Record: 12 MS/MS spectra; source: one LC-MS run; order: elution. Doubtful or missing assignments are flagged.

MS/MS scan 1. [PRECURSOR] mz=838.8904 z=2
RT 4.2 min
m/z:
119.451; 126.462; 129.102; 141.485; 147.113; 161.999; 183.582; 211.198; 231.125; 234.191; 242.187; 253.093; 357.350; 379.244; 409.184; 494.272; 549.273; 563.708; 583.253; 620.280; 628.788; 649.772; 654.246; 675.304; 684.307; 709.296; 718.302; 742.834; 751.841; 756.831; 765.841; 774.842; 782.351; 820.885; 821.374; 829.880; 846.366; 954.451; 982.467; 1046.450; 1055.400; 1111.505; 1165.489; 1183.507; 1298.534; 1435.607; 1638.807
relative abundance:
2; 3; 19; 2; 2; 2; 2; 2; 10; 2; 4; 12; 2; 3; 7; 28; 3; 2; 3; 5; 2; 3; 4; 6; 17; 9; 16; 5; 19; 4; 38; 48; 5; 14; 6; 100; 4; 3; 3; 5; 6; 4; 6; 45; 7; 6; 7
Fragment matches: y1 147.113 | y6 846.366 | y8 1046.450 | y9 1183.507 | y10 1298.534 | y10^2+ 649.772 | y11 1435.607 | y11^2+ 718.302 | y12^2+ 782.351 | b2 242.187 | b3 379.244 | b4 494.272 | b9 1111.505 | b10^2+ 620.280 | b11^2+ 684.307 | b12^2+ 765.841 | y1-H2O 129.102 | y4-NH3 549.273 | y9-H2O 1165.489 | y9-H2O^2+ 583.253 | y11-H2O^2+ 709.296 | b11-H2O^2+ 675.304 | b12-H2O^2+ 756.831 | parent-H2O^2+ 829.880 | int(HD) 253.093
Possible identities: {"IKHDHAELEQQYK + a calcium ion in place of two protons (+37.947 Da) (site open)": "90%"}

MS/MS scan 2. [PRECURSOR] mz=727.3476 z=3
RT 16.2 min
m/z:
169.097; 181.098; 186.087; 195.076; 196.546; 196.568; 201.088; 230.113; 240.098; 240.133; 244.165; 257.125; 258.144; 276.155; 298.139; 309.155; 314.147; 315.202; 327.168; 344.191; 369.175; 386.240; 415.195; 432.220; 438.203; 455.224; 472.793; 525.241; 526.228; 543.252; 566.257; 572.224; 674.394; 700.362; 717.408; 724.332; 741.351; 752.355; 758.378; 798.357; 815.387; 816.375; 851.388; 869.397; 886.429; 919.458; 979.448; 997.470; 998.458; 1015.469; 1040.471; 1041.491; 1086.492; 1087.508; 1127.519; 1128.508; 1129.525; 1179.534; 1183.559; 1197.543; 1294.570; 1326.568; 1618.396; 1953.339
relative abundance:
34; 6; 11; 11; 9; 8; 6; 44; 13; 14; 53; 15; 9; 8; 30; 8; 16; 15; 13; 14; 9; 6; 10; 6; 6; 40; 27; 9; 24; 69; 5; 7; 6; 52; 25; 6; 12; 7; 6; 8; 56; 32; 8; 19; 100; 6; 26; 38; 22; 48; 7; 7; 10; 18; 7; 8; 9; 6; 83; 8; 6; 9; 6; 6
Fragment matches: y2 244.165 | y3 315.202 | y4 386.240 | y7 700.362 | y8 815.387 | y9 886.429 | y10 1015.469 | y12 1183.559 | b2 230.113 | b4 415.195 | b5 543.252 | b7 741.351 | b9 997.470 | y8-NH3 798.357 | b5-H2O 525.241 | b5-NH3 526.228 | b7-NH3 724.332 | int(PA) 169.097 | int(QG) 186.087 | int(AE) 201.088 | int(AAP) 240.133 | int(QQ) 257.125 | int(PAE) 298.139 | int(QPT-H2O) 309.155 | int(QGQ) 314.147 | int(QPT) 327.168 | int(PAEA) 369.175 | int(QQPT) 455.224
Possible identities: {"TQGQQPTQQPAEAN[Deamidated]GEQAAPK": "99%"}
Calculated monoisotopic mass: 2179.0142 Da

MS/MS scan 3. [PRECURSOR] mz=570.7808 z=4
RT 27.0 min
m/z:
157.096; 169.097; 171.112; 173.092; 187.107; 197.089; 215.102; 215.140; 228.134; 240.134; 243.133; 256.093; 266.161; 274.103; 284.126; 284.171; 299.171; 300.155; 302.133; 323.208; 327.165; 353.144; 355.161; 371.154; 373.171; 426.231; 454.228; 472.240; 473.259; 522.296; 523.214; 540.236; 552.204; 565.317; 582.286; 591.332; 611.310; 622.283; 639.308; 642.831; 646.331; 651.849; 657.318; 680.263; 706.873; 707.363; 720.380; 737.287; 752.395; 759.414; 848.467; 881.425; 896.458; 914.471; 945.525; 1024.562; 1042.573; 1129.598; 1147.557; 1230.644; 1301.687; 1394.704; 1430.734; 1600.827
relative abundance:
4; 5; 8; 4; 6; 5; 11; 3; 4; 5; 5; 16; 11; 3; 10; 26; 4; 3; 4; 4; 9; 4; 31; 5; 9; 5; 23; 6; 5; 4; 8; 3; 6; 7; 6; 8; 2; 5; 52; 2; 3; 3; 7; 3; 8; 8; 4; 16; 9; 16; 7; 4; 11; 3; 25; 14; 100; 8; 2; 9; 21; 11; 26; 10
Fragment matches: no ion series assigned
Possible identities: unassigned

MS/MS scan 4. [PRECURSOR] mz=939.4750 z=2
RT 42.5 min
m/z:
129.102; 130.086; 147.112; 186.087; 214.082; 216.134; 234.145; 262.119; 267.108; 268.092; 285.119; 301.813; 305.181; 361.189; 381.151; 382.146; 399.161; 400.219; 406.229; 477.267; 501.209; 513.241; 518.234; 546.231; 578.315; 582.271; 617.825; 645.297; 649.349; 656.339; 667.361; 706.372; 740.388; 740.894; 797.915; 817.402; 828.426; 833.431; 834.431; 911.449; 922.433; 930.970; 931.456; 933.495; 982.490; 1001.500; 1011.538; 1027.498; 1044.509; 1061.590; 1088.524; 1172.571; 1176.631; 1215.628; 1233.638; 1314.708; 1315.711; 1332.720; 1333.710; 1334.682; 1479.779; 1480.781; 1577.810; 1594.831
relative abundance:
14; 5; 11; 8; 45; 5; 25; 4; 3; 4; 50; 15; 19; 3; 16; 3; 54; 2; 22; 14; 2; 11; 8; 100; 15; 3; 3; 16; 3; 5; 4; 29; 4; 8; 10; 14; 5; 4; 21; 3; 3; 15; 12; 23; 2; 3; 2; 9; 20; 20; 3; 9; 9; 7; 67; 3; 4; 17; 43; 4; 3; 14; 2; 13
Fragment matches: y1 147.112 | y2 234.145 | y3 305.181 | y4 406.229 | y5 477.267 | y6 578.315 | y7 649.349 | y8 706.372 | y9 834.431 | y10 933.495 | y11 1061.590 | y12 1176.631 | y13 1233.638 | y14 1332.720 | y15 1479.779 | y15^2+ 740.388 | b2 214.082 | b3 285.119 | b4 399.161 | b5 546.231 | b6 645.297 | b10 1044.509 | b11 1172.571 | y1-H2O 129.102 | y1-NH3 130.086 | y2-H2O 216.134 | y9-NH3 817.402 | y13-H2O 1215.628 | y14-H2O 1314.708 | b3-H2O 267.108 | b3-NH3 268.092 | b4-H2O 381.151 | a2 186.087 | a5 518.234 | int(NF) 262.119 | int(NFV) 361.189 | int(VGDK) 400.219 | y14-H2O 13C 1315.711
Possible identities: {"[Formyl]-NAANFVGDKVQGATATASK": "90%"}
Calculated monoisotopic mass: 1876.9279 Da

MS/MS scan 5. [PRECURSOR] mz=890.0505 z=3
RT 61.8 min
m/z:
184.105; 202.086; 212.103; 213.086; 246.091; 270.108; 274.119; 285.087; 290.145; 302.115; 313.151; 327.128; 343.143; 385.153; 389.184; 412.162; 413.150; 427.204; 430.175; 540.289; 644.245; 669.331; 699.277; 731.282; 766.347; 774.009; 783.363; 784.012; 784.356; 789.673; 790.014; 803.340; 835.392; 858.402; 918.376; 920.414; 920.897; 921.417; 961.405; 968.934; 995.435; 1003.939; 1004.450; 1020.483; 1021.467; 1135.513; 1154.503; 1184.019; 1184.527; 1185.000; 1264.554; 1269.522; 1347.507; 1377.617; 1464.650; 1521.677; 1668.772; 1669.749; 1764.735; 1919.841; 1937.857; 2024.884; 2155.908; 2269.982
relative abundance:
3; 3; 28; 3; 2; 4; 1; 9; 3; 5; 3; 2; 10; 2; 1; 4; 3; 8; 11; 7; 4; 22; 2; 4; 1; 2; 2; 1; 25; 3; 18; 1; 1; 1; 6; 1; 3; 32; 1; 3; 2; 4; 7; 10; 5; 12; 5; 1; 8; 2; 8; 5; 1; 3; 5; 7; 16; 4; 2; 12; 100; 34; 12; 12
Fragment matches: y2 290.145 | y3 427.204 | y4 540.289 | y5 669.331 | y6 784.356 | y7 921.417 | y8 1020.483 | y9 1135.513 | y10 1264.554 | y12 1464.650 | y13 1521.677 | y14 1668.772 | y16^2+ 920.897 | y17 1937.857 | y18 2024.884 | y19 2155.908 | y20 2269.982 | y21^2+ 1184.019 | b2 302.115 | b5 644.245 | b6 731.282 | y6-H2O 766.347 | y17-H2O 1919.841 | y18-H2O^2+ 1003.939 | y18-NH3^2+ 1004.450 | a2 274.119 | int(PN) 212.103 | int(DP) 213.086 | int(NM) 246.091 | int(PGD) 270.108 | int(DPN) 327.128 | int(PNM) 343.143 | int(PNMS) 430.175
Possible identities: {"WDPNMSPGDFGSLEDVHN[Deamidated]EIHDR": "99%"}
Calculated monoisotopic mass: 2667.1296 Da

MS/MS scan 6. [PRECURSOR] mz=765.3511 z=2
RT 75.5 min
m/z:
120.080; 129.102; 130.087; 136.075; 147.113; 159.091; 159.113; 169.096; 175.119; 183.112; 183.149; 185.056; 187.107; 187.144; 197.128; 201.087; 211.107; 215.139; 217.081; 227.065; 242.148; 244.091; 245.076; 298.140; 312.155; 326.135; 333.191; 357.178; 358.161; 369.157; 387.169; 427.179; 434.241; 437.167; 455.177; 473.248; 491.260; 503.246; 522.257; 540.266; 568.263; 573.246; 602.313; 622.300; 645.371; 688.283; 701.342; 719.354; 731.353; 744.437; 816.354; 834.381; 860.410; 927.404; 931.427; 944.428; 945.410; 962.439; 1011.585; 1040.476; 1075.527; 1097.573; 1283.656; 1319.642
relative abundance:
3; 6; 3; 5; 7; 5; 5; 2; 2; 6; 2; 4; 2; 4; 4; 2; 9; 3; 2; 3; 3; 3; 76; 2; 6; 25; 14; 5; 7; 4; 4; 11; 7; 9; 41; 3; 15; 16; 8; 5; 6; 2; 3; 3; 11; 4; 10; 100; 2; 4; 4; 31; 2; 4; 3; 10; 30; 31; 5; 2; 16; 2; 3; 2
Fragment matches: y1 147.113 | y2 333.191 | y3 434.241 | y4 491.260 | y5 622.300 | y6 719.354 | y7 834.381 | y8 962.439 | y9 1075.527 | b2 211.107 | b3 326.135 | b4 455.177 | b5 568.263 | y1-H2O 129.102 | y1-NH3 130.087 | y4-H2O 473.248 | y6-H2O 701.342 | y8-H2O 944.428 | y8-NH3 945.410 | b4-H2O 437.167 | a2 183.112 | a3 298.140 | a4 427.179 | a5 540.266 | int(DE-CO) 217.081 | int(DE-H2O) 227.065 | int(IQ) 242.148 | int(QD) 244.091 | int(DE) 245.076 | int(IQD) 357.178 | int(DEI) 358.161 | int(PMGT) 387.169 | int(PMGTW) 573.246 | imm. W 159.091
Possible identities: {"[Glu->pyro-Glu]-EVDEIQDPMGTWK": "75%"}

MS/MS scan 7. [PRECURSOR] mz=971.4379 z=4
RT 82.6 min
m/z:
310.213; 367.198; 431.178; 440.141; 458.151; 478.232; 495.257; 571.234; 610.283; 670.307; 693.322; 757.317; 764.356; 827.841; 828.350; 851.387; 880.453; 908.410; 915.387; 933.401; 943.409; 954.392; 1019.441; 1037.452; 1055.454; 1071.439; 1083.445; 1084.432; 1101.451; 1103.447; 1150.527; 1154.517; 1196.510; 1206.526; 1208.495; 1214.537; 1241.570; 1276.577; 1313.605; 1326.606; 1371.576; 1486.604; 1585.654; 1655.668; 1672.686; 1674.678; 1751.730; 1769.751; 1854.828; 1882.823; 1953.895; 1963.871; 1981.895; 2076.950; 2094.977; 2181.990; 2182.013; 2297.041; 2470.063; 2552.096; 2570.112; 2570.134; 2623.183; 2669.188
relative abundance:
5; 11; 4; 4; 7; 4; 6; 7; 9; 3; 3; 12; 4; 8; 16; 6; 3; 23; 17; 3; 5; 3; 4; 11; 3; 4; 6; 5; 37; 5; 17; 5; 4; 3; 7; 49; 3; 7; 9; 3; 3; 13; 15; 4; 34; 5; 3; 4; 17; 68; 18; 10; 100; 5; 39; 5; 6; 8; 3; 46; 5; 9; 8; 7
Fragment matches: y3 367.198 | y4 495.257 | y5 610.283 | y6 757.317 | y7 828.350 | y8 915.387 | y10 1101.451 | y11 1214.537 | y12 1313.605 | b9 1071.439 | b10 1208.495 | b13 1585.654 | b14 1672.686 | b15 1769.751 | b16 1882.823 | b17 1981.895 | b18 2094.977 | b19 2182.013 | b20 2297.041 | b21^2+ 1206.526 | b23 2570.134 | b24 2669.188 | y4-NH3 478.232 | y6-CH4SO 693.322 | y7-CH4SO 764.356 | y8-CH4SO 851.387 | y9-CH4SO 908.410 | y9-H2O 954.392 | y10-CH4SO 1037.452 | y10-H2O 1083.445 | y10-NH3 1084.432 | b14-NH3 1655.668 | b14-H2O^2+ 827.841 | b15-H2O 1751.730 | b16-NH3^2+ 933.401 | b17-H2O 1963.871 | b18-H2O 2076.950 | a16 1854.828 | a17 1953.895 | int(PLV) 310.213 | int(LSDD) 431.178
Possible identities: {"C[Pyro-carbamidomethyl]C[Carbamidomethyl]KPGGWIEHYDVSPLVLSDDGTVLEGSAM[Oxidation]DQYGK": "65%"}

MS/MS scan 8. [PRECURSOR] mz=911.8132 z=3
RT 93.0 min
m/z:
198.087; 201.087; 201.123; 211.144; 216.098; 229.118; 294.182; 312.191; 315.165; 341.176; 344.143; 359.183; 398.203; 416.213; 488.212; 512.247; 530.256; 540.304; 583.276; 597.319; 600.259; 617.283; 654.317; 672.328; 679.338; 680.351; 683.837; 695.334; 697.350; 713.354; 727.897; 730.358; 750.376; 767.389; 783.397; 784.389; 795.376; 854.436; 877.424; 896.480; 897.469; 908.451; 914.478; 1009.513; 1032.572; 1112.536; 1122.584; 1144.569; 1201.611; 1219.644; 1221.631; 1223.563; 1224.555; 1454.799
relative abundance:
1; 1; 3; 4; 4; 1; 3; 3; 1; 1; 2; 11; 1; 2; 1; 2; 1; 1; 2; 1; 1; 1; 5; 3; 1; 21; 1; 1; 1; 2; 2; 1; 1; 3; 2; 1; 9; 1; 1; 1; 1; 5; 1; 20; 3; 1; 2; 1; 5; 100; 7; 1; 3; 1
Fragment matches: y5 680.351 | y6 795.376 | y7 908.451 | y8 1009.513 | y9 1122.584 | y10 1219.644 | b2 201.123 | b3 315.165 | b4 416.213 | b5 530.256 | b6 617.283 | b9 914.478 | y2-H2O 359.183 | y22-NH3^2+ 1201.611 | b4-H2O 398.203 | b5-H2O 512.247 | b6-NH3 600.259 | b7-NH3 713.354 | b8-H2O 783.397 | b8-NH3 784.389 | b9-H2O 896.480 | b9-NH3 897.469 | int(NT-H2O) 198.087 | int(IP) 211.144 | int(NT) 216.098 | int(LD) 229.118 | int(TIP-H2O) 294.182 | int(TIP) 312.191 | int(PITLD) 540.304 | int(PITLDG) 597.319
Possible identities: {"SLNTNSIALNTGNTIPITLDGFVW[Oxidation]R": "70%"}

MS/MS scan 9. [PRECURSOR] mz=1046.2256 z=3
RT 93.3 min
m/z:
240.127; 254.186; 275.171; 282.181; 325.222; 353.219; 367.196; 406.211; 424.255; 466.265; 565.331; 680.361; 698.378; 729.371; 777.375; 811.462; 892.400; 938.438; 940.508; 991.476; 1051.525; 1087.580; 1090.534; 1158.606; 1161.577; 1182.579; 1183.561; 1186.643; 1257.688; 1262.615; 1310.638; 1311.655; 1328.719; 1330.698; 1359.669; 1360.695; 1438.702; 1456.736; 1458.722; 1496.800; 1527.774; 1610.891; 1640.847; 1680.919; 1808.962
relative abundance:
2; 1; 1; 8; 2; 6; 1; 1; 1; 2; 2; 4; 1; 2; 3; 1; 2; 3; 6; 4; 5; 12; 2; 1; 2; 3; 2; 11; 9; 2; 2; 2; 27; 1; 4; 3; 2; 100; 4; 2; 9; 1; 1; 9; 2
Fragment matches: y2 275.171 | y3 406.211 | y6 777.375 | y7 892.400 | y8 991.476 | y9 1090.534 | y10 1161.577 | y11 1262.615 | y12 1359.669 | y13 1456.736 | y14 1527.774 | y15 1640.847 | y17 1808.962 | b7 698.378 | b8 811.462 | b9 940.508 | b10 1087.580 | b11 1186.643 | b12 1257.688 | b13 1328.719 | b15 1496.800 | b17 1680.919 | y13-H2O 1438.702 | b7-H2O 680.361 | int(PAL) 282.181 | int(APAL) 353.219 | int(APPT) 367.196 | int(PPTAV) 466.265 | int(PPTAVV) 565.331
Possible identities: {"KLVGNN[Deamidated]ALEFVAAPALAPPTAVVDEELMQK": "55%", "KLVGN[Deamidated]NALEFVAAPALAPPTAVVDEELMQK": "40%"}

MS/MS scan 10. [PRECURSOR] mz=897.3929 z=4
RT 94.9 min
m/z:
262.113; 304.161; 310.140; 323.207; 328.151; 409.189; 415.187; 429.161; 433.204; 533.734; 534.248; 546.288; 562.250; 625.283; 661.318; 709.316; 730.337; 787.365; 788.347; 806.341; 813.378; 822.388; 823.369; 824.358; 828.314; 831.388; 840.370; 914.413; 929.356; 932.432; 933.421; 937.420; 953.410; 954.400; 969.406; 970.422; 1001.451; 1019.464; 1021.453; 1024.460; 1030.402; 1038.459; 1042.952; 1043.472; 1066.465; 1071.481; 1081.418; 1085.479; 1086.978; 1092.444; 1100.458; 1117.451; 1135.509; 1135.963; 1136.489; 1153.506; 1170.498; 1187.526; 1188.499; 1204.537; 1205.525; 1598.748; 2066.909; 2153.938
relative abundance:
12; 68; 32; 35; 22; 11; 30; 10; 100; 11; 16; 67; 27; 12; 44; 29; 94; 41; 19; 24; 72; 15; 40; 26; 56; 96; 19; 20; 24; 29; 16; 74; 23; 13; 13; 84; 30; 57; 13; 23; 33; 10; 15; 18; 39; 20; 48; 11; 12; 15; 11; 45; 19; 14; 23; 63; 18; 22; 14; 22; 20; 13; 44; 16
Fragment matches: y2 304.161 | y3 433.204 | y4 546.288 | y5 661.318 | y6 828.314 | y7 929.356 | y8 1030.402 | y9 1117.451 | y21^3+ 806.341 | b14 1598.748 | y3-H2O 415.187 | y6-H3PO4 730.337 | y7-H3PO4 831.388 | y8-H3PO4 932.432 | y9-H3PO4 1019.464 | y19-H3PO4^2+ 1042.952 | b10-NH3 1153.506 | int(PTE-H2O) 310.140 | int(PPK) 323.207 | int(PTE) 328.151 | int(FFN) 409.189 | int(PTDD) 429.161 | int(PTESF) 562.250 | int(PTESFF) 709.316
Possible identities: {"TVPTESFFNFFSPPKAPTDDDESTTS[Phospho]DIEER": "90%"}
Calculated monoisotopic mass: 3585.5349 Da

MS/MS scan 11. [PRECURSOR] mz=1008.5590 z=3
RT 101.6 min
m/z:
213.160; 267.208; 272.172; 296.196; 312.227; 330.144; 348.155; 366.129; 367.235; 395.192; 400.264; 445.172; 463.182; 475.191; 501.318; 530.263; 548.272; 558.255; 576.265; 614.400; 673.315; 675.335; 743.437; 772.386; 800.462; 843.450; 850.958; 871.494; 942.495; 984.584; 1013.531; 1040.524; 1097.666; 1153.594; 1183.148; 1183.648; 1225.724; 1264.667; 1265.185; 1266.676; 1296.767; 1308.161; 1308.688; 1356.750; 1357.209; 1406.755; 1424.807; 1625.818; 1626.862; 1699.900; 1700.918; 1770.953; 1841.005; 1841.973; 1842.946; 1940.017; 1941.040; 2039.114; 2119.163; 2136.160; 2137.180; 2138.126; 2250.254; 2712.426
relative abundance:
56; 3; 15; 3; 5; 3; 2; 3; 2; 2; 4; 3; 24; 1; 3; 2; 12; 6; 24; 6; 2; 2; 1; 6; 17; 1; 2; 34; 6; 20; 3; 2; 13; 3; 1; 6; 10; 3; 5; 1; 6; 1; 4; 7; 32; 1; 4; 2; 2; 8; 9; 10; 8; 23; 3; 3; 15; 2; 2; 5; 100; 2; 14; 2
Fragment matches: y2 272.172 | y3 400.264 | y4 501.318 | y5 614.400 | y6 743.437 | y7 800.462 | y8 871.494 | y9 984.584 | y10 1097.666 | y11 1225.724 | y12 1296.767 | y13 1424.807 | y15 1699.900 | y16 1770.953 | y17 1841.973 | y18 1941.040 | y20 2137.180 | y21 2250.254 | y22^2+ 1183.148 | y23^2+ 1264.667 | y25 2712.426 | b2 213.160 | b3 312.227 | y20-H2O 2119.163 | b20-NH3 2136.160 | int(PVV) 296.196 | int(PSY-H2O) 330.144 | int(PSY) 348.155 | int(SYD) 366.129 | int(PVVA) 367.235 | int(PSYD) 463.182 | int(AGW[Dioxidation]Q) 475.191 | int(PSYDL) 576.265 | int(PSYDLP) 673.315
Possible identities: {"VLVPSYDLPVVAAGW[Dioxidation]QAQLIAGELTKPR": "85%"}
Calculated monoisotopic mass: 3022.6492 Da

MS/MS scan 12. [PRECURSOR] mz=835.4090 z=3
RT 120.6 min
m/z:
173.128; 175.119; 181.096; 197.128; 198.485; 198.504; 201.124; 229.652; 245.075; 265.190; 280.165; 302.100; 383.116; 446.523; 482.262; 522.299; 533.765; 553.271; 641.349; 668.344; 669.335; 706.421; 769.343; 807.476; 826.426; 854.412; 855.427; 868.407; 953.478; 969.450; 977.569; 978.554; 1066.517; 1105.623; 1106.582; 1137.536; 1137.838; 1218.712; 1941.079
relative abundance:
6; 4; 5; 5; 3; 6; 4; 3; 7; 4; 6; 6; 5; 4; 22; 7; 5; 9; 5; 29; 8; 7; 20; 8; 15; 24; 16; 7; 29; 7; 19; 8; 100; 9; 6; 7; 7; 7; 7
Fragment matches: y1 175.119 | y5 553.271 | y7 769.343 | y8 868.407 | y9 969.450 | y10 1066.517 | y10^2+ 533.765 | y11 1137.536 | b2 197.128 | b5 482.262 | b6 668.344 | b7 854.412 | b8 953.478 | a7 826.426 | int(TV-CO) 173.128 | int(TV) 201.124 | int(DE) 245.075 | int(DEG) 302.100
Possible identities: {"[Delta:H(2)C(2)]-IGLGDWWVLDEGAPTVTDSSGFR": "90%"}
Calculated monoisotopic mass: 2503.2020 Da

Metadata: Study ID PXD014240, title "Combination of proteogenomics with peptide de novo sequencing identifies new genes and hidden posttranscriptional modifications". The sample under study is from Sordaria macrospora. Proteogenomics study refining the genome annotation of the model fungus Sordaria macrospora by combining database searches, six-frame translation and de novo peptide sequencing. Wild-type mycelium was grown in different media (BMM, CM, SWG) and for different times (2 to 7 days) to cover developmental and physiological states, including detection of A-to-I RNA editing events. Digestion was done with trypsin.